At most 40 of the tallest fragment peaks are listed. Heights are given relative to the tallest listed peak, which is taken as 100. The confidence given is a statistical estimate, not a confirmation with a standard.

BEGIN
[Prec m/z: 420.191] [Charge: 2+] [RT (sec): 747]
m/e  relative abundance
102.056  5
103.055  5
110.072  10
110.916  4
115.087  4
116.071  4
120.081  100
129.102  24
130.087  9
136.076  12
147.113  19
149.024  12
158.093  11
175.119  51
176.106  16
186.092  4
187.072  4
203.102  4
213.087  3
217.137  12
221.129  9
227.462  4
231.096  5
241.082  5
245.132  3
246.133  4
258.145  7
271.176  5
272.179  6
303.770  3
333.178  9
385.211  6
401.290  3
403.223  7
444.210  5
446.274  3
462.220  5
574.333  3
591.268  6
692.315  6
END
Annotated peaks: y1 +K 147.113 | y3 +GE 333.178 | y4 +E 462.220 | y5 +E 591.268 | y6 +T 692.315 | y1-H2O 129.102 | y1-NH3 130.087 | y2-H2O 258.145 | y4-H2O 444.210 | a2 221.129 | int(EG) 187.072 | int(TE-CO) 203.102 | int(TE-H2O) 213.087 | int(TE) 231.096 | imm. E 102.056 | imm. F 120.081
Rank 1: FTEEGEK
Posterior probability: 99%
Next best: nothing close
Chemical formula: C36H54N8O15
Protein match: Large ribosomal subunit protein uL24m (mRpL24, Q9VMY1)
Protein positions: 166-172
Organism: Drosophila melanogaster
Neutral mass: 838.367 Da
Order taken from the database: G5-E6

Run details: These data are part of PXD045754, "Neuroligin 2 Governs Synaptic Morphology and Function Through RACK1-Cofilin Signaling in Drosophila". The sample derives from Drosophila melanogaster. Experimental condition: extract: affinity pull-down. Proteins were digested with trypsin. Acquisition details: instrument Q Exactive, fragmentation HCD.